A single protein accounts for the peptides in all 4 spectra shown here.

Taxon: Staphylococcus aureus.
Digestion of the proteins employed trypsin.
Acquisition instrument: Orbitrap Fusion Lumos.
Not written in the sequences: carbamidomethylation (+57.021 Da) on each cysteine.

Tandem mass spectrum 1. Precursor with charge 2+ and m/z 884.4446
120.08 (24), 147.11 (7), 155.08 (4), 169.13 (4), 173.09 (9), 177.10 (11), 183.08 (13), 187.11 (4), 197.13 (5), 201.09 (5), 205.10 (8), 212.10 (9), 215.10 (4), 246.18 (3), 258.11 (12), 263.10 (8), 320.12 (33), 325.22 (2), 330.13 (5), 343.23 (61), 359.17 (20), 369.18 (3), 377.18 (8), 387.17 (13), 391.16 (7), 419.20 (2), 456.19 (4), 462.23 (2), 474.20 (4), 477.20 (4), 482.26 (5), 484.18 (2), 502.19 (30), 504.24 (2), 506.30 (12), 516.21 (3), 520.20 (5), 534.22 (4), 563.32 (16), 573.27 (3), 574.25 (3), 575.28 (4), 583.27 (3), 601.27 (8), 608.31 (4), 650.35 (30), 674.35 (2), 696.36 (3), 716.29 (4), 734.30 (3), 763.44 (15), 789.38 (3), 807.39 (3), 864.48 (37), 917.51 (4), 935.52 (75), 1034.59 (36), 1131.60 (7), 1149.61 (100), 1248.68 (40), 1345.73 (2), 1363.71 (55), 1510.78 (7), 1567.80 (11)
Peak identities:
120.08 → imm F
147.11 → y(1)
169.13 → internal PV-CO
173.09 → a(2)
177.10 → internal GF-CO
183.08 → b(2)-H2O
187.11 → internal DV-CO
197.13 → internal PV
201.09 → b(2)
205.10 → internal GF
215.10 → internal DV
246.18 → y(2)
258.11 → b(3)
263.10 → internal FD
320.12 → internal GFD
325.22 → y(3)-H2O
330.13 → internal DVD
343.23 → y(3)
387.17 → b(4)-H2O
391.16 → internal AGFD
419.20 → internal GFDV
477.20 → internal FDVD
502.19 → b(5)-H2O
506.30 → y(4)
520.20 → b(5)
563.32 → y(5)
601.27 → b(6)-H2O
650.35 → y(6)
716.29 → b(7)-H2O
734.30 → b(7)
763.44 → y(7)
864.48 → y(8)
917.51 → y(9)-H2O
935.52 → y(9)
1034.59 → y(10)
1131.60 → y(11)-H2O
1149.61 → y(11)
1248.68 → y(12)
1363.71 → y(13)
1510.78 → y(14)
1567.80 → y(15)
Ranked matches:
1. EAGFDVDVATLSGYPVK	very strong, 99%

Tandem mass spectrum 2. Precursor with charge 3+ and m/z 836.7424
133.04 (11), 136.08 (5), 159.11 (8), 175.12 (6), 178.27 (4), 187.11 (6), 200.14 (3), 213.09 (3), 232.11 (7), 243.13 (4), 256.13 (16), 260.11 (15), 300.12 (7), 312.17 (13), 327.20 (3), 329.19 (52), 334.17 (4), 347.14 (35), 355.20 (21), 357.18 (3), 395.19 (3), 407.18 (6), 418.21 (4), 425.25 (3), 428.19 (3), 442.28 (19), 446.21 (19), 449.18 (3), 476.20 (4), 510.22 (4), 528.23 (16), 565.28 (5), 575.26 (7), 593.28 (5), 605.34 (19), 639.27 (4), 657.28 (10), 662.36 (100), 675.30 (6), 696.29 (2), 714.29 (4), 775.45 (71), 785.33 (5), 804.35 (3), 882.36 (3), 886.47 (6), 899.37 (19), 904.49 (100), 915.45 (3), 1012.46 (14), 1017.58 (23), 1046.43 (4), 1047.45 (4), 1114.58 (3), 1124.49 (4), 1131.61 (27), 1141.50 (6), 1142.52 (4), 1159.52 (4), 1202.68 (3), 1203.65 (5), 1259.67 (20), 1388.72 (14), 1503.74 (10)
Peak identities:
133.04 → imm C(cam)
136.08 → imm Y
159.11 → a(2)
175.12 → y(1)
187.11 → b(2)
213.09 → internal PD
232.11 → internal VC-CO
243.13 → internal IE
260.11 → internal VC
300.12 → internal PDS
312.17 → y(3)-NH3
329.19 → y(3)
334.17 → internal IGY
347.14 → b(3)
357.18 → internal NIE
407.18 → internal CVF
418.21 → a(4)
425.25 → y(4)-NH3
442.28 → y(4)
446.21 → b(4)
528.23 → internal PDSLD
565.28 → a(5)
575.26 → b(5)-H2O
593.28 → b(5)
605.34 → y(5)
657.28 → internal PDSLDE
662.36 → y(6)
775.45 → y(7)
886.47 → y(8)-H2O
904.49 → y(8)
1017.58 → y(9)
1114.58 → y(10)-NH3
1131.61 → y(10)
1259.67 → y(12)
1388.72 → y(13)
1503.74 → y(14)
Ranked matches:
1. SVCVFPDSLDEGANIEIGYLPGR	very strong, 99%

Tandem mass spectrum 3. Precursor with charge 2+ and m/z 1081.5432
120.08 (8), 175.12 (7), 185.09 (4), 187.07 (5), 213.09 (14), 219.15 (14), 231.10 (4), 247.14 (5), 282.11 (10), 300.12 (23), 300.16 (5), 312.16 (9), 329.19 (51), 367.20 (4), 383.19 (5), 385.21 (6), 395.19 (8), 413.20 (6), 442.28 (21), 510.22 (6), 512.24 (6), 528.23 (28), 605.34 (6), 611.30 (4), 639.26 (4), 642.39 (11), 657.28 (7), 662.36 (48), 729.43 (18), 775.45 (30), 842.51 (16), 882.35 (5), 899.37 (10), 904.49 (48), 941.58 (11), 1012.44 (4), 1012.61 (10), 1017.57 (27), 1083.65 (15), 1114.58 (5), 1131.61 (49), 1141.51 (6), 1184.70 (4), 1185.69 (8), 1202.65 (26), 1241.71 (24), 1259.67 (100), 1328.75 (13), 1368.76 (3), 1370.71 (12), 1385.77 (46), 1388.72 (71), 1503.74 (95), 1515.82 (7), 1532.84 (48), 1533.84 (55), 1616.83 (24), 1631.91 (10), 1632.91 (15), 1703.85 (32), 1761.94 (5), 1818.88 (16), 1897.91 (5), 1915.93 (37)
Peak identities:
120.08 → imm F
175.12 → y(1)
185.09 → internal PD-CO
187.07 → internal EG
213.09 → internal PD
219.15 → a(2)
247.14 → b(2)
282.11 → internal PDS-H2O
300.12 → internal PDS
300.16 → internal EIG
312.16 → y(3)-NH3
329.19 → y(3)
413.20 → internal PDSL
442.28 → y(4)
528.23 → internal PDSLD
605.34 → y(5)
657.28 → internal PDSLDE
662.36 → y(6)
775.45 → y(7)
904.49 → y(8)
1017.57 → y(9)
1114.58 → y(10)-NH3
1131.61 → y(10)
1202.65 → y(11)
1259.67 → y(12)
1370.71 → y(13)-H2O
1388.72 → y(13)
1503.74 → y(14)
1616.83 → y(15)
1703.85 → y(16)
1818.88 → y(17)
1897.91 → y(18)-H2O
1915.93 → y(18)
Ranked matches:
1. VFPDSLDEGANIEIGYLPGR	very strong, 99%

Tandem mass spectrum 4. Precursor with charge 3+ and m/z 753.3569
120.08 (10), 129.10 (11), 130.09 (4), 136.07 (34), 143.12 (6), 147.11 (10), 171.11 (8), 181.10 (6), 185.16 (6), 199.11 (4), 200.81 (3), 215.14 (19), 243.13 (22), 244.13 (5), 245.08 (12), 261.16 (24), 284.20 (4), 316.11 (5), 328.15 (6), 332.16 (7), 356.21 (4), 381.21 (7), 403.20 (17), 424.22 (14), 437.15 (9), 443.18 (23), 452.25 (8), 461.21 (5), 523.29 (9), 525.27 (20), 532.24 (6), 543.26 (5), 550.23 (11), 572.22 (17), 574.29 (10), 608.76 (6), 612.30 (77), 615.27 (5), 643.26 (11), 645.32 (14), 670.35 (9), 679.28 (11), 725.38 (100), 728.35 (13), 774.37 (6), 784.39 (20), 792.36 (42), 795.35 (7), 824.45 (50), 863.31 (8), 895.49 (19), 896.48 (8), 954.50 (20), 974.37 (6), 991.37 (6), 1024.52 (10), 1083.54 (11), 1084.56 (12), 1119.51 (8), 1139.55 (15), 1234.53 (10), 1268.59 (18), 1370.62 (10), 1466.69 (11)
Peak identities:
129.10 → y(1)-H2O
130.09 → y(1)-NH3
136.07 → imm Y
143.12 → internal AV-CO
147.11 → y(1)
171.11 → internal AV
181.10 → internal PT-H2O
199.11 → internal PT
215.14 → a(2)
243.13 → b(2)
244.13 → y(2)-NH3
245.08 → internal ED
261.16 → y(2)
284.20 → internal AVI
316.11 → internal DEA
328.15 → internal PTE
332.16 → internal LW(diox)
356.21 → b(3)
403.20 → internal LW(diox)A
424.22 → y(3)
437.15 → internal W(diox)AM(ox)
443.18 → internal PTED
525.27 → y(4)
532.24 → internal ELW(diox)A
550.23 → internal LW(diox)AM(ox)
572.22 → internal PTEDE
574.29 → b(4)
612.30 → y(5)
643.26 → internal PTEDEA
645.32 → b(5)
725.38 → y(6)
792.36 → b(6)
824.45 → y(7)
895.49 → y(8)
1024.52 → y(9)
1119.51 → b(9)
1139.55 → y(10)
1234.53 → b(10)
1268.59 → y(11)
1466.69 → y(13)
Ranked matches:
1. LELW(diox)AM(ox)PTEDEAVISTYNK	strong, 90%

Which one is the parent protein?
Protein/nucleic acid deglycase HchA (hchA, P64312).

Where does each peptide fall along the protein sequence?
EAGFDVDVATLSGYPVK (91-107), LELWAMPTEDEAVISTYNK (108-126), SVCVFPDSLDEGANIEIGYLPGR (212-234), VFPDSLDEGANIEIGYLPGR (215-234).

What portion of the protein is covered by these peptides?
20%, that is 59 of 292 residues.